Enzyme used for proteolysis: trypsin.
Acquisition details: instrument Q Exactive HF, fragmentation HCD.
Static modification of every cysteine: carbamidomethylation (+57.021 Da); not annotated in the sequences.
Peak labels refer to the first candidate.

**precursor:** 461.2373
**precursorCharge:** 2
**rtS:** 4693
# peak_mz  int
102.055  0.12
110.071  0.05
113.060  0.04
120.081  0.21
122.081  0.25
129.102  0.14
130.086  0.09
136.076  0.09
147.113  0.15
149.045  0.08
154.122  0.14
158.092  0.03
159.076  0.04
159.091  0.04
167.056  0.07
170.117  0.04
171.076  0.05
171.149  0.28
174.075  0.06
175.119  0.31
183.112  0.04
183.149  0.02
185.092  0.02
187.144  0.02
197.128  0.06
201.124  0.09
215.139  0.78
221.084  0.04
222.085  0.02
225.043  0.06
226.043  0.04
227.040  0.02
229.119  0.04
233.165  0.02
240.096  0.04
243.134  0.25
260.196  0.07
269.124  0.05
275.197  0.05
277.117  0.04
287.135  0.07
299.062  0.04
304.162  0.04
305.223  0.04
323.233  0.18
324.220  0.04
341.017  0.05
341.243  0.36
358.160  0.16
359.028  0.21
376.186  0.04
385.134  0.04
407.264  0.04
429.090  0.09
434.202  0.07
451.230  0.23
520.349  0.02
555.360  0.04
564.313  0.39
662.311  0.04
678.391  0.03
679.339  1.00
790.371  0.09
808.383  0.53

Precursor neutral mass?
The m/z less the proton mass (1.00728), all multiplied by 2, is 920.460 Da.

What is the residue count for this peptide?
7 residues long.

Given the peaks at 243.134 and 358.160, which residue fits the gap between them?
The gap equals 115.026 and corresponds to aspartate (D), which has a residue mass of 115.027.

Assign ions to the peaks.
y1+ +R 175.119, y2+ +E 304.162, y3+ +F 451.230, y4+ +L 564.313, y5+ +D 679.339, y6+ +E 808.383, b2+ +LE 243.134, b3+ +D 358.160, y1-NH3+ 158.092, y2-NH3+ 287.135, y3-NH3+ 434.202, y5-NH3+ 662.311, y6-H2O+ 790.371, a2+ 215.139, int(DL-CO) 201.124, int(DL) 229.119, int(FE) 277.117, int(DLF) 376.186, E immonium 102.055, F immonium 120.081

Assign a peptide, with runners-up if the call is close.
LEDLFER
Chance of being right: 0.98
Not ruled out: n/a

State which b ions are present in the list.
b2 and b3.